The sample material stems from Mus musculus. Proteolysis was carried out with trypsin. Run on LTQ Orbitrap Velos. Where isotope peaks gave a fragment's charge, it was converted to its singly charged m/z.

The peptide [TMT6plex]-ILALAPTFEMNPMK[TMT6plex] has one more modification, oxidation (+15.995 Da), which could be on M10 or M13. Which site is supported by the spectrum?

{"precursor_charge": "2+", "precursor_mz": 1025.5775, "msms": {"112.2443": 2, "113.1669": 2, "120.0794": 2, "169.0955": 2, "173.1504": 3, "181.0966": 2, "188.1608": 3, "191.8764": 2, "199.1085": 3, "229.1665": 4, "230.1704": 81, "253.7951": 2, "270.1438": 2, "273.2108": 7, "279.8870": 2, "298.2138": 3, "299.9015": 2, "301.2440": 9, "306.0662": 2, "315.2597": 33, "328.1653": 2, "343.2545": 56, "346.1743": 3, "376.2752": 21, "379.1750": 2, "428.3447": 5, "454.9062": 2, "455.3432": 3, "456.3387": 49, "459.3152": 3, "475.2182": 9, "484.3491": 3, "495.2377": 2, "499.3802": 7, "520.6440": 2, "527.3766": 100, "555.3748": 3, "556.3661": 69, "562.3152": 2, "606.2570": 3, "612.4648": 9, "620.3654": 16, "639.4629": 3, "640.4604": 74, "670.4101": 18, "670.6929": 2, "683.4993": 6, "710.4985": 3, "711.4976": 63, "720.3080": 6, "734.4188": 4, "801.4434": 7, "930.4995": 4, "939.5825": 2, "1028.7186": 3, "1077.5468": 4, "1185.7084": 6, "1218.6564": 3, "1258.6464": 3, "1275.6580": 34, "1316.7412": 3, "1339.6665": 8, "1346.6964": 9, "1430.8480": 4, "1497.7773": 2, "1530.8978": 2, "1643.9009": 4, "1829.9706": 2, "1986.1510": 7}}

The position is M13, as in [TMT6plex]-ILALAPTFEMNPM[Oxidation]K[TMT6plex]. M13, not M10, is consistent with y3+ at 620.3654 and b10+ at 1316.7412.

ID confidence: very strong
Peak assignments: 120.08 immonium F | 169.10 int(AP) | 181.10 int(PT-H2O) | 199.11 int(PT) | 230.17 whole tag | 270.14 int(APT) | 298.21 int(LAL) | 315.26 a1+ | 328.17 int(PTF-H2O) | 343.25 b1+ | 346.17 int(PTF) | 376.28 y1+ | 428.34 a2+ | 456.34 b2+ | 459.32 y2-CH4SO+ | 475.22 int(PTFE) | 499.38 a3+ | 527.38 b3+ | 556.37 y3-CH4SO+ | 606.26 int(PTFEM) | 612.46 a4+ | 620.37 y3+ | 640.46 b4+ | 670.41 y4-CH4SO+ | 683.50 a5+ | 711.50 b5+ | 720.31 int(PTFEMN) | 1185.71 b9+ | 1275.66 y9-CH4SO+ | 1316.74 b10+ | 1339.67 y9+ | 1346.70 y10-CH4SO+ | 1643.90 y13-CH4SO+